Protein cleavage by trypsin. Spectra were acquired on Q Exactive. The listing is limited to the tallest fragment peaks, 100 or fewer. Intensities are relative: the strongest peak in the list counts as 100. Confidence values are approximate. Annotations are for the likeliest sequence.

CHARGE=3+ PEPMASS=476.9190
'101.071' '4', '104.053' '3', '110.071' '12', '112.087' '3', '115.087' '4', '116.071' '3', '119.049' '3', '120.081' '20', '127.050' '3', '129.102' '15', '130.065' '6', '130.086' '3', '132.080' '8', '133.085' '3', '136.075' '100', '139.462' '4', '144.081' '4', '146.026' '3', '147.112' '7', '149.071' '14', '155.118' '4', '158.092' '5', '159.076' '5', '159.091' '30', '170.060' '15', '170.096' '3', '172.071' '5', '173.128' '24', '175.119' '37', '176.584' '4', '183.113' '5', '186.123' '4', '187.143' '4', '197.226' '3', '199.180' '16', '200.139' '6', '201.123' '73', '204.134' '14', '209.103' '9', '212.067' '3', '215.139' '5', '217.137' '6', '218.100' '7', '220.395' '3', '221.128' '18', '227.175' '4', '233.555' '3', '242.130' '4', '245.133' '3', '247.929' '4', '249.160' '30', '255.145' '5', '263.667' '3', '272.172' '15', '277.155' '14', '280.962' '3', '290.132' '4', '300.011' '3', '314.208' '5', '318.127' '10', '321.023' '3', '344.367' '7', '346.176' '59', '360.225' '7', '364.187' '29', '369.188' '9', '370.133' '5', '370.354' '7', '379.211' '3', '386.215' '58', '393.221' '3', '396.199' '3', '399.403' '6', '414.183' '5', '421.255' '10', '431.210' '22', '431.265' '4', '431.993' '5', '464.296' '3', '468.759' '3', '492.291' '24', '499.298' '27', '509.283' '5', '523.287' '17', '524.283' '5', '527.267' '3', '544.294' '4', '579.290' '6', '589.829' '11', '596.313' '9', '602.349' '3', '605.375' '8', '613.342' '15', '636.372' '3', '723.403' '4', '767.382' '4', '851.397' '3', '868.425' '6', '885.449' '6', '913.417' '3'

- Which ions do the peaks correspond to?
  386.215 is y3; 175.119 is y1; 159.091 is immonium W; 499.298 is y4; 431.210 is b3; 613.342 is y5; 272.172 is y2; 318.127 is b2; 369.188 is y3-NH3; 596.313 is y5-NH3; 885.449 is y8; 868.425 is y8-NH3; 255.145 is y2-NH3; 158.092 is y1-NH3; 290.132 is a2; 544.294 is b4; 767.382 is y7-NH3; 104.053 is immonium M; 112.087 is immonium R-NH3; 913.417 is b8-NH3

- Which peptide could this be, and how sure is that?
  WMLITGNNLNPR
Probability: 99%